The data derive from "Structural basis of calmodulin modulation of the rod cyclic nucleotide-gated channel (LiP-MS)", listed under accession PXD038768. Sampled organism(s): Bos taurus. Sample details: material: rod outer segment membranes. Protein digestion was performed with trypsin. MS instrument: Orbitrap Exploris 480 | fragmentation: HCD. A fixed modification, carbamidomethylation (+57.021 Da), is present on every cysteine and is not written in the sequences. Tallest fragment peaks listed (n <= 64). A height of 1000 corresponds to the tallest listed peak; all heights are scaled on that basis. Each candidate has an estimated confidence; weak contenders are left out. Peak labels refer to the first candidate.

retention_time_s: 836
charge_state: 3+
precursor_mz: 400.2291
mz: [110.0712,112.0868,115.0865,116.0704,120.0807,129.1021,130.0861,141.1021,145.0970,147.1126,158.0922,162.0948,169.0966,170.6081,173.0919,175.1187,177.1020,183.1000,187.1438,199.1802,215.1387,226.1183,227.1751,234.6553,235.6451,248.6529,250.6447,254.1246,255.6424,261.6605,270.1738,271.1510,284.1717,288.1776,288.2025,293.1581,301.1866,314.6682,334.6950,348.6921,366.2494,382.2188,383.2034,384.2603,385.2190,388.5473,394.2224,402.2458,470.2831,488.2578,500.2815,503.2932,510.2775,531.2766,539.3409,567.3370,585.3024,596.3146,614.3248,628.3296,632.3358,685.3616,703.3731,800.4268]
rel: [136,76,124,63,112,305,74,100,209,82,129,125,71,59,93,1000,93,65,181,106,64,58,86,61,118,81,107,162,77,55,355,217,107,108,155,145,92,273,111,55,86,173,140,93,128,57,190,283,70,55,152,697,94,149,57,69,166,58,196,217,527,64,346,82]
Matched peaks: 175.1187 -> y1, 288.2025 -> y2, 402.2458 -> y3, 503.2932 -> y4, 632.3358 -> y5, 703.3731 -> y6, 800.4268 -> y7, 271.1510 -> b2, 248.6529 -> b4(2+), 567.3370 -> b5, 284.1717 -> b5(2+), 348.6921 -> b6(2+), 158.0922 -> y1-NH3, 385.2190 -> y3-NH3, 614.3248 -> y5-H2O, 685.3616 -> y6-H2O, 254.1246 -> b2-NH3, 382.2188 -> b3-NH3, 539.3409 -> a5, 394.2224 -> precursor-H2O(3+), 141.1021 -> internal-PA-CO, 169.0966 -> internal-PA, 112.0868 -> Imm-R-NH3
Best candidate: NRKPAETNLR
Probability correct: 90%
Modified residues: none
Calculated mass: 1197.6578 Da
Precursor error: +6.4 ppm
Intensity explained: 50%
Cleavages seen: 8 of 9
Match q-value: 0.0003
Neutral mass: 1197.665 Da
Residues whose order the peaks leave open: N1-R2